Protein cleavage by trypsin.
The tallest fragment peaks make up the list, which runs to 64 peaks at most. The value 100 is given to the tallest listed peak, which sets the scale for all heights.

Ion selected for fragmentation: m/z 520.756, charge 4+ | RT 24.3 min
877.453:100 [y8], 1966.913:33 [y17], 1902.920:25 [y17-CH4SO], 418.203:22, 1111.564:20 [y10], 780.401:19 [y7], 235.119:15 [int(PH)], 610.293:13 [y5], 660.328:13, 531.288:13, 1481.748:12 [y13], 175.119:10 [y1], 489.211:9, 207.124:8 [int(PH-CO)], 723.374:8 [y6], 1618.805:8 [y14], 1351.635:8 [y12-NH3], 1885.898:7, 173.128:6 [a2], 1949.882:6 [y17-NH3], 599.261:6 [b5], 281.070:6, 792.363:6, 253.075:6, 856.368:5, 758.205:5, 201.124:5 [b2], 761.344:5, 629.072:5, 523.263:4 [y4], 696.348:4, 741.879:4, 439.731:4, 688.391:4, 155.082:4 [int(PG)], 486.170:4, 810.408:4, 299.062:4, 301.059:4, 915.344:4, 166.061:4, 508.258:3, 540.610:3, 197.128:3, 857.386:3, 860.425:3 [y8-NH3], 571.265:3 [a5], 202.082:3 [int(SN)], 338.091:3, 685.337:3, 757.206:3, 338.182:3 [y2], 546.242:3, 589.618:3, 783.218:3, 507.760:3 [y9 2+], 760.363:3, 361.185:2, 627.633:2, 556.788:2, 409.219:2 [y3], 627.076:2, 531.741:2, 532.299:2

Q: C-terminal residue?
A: R, arginine.

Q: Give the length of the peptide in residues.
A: A total of 18 residues.

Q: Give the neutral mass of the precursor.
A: 2078.995 Da, found by subtracting 1.00728 from the m/z and multiplying the difference by 4.

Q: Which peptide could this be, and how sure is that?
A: LSNM(ox)HIQEPHPGLSNAYR - confident, 99%

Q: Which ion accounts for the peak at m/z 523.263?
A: That peak, m/z 523.263, is y4: the last 4 residues (NAYR), charge 1+.

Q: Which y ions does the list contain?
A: y1, y2, y3, y4, y5, y6, y7, y8, y9, y10, y13, y14 and y17.

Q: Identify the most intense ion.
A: It is y8 at m/z 877.453: the last 8 residues (PGLSNAYR), charge 1+.

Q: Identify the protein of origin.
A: Vacuolar protein sorting-associated protein 17 (SMACR_07366, A0A8S8ZS11), residues 370 to 387.